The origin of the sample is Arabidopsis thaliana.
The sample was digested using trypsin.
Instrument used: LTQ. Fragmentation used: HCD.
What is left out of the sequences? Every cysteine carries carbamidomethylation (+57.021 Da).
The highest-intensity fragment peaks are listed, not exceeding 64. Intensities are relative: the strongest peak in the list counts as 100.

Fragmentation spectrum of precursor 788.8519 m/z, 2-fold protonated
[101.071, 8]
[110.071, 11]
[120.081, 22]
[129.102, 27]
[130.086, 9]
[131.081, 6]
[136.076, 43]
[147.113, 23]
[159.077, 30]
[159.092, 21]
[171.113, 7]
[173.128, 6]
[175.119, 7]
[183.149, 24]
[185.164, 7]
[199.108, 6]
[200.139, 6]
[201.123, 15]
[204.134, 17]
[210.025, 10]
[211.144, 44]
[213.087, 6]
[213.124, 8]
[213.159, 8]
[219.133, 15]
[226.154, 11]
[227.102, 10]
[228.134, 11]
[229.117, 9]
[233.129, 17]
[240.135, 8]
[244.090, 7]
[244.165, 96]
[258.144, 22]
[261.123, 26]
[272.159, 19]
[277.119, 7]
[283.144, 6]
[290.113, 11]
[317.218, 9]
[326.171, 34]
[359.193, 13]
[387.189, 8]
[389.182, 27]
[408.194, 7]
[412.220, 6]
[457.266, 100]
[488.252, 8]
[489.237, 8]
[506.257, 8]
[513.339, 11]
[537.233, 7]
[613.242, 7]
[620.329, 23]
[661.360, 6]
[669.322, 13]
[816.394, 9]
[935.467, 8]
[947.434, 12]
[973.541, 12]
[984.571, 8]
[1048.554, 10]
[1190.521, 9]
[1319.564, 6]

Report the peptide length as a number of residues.
13 residues.

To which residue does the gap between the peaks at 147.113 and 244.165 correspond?
The gap amounts to 97.052; the matching residue is proline (P) at residue mass 97.053.

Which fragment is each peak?
147.113 (y1 +K), 244.165 (y2 +P), 359.193 (y3 +D), 506.257 (y4 +F), 669.322 (y5 +Y), 816.394 (y6 +F), 947.434 (y7 +M), 1190.521 (y9 +NE), 1319.564 (y10 +E), 159.077 (b2 +TG), 258.144 (b3 +V), 387.189 (b4 +E), 129.102 (y1-H2O), 130.086 (y1-NH3), 226.154 (y2-H2O), 488.252 (y4-H2O), 489.237 (y4-NH3), 240.135 (b3-H2O), 613.242 (b6-NH3), 131.081 (a2), 120.081 (F immonium), 136.076 (Y immonium)

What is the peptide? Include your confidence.
TGVENEMFYFDPK (very strong)

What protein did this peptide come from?
Fatty acyl-CoA reductase 3 (FAR3, Q93ZB9), residues 460 to 472; number of other genes with the same peptide: 3.

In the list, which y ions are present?
y1, y2, y3, y4, y5, y6, y7, y9 and y10.

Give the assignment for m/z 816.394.
The peak at m/z 816.394 comes from y6, that is, the last 6 residues (FYFDPK), charge 1+.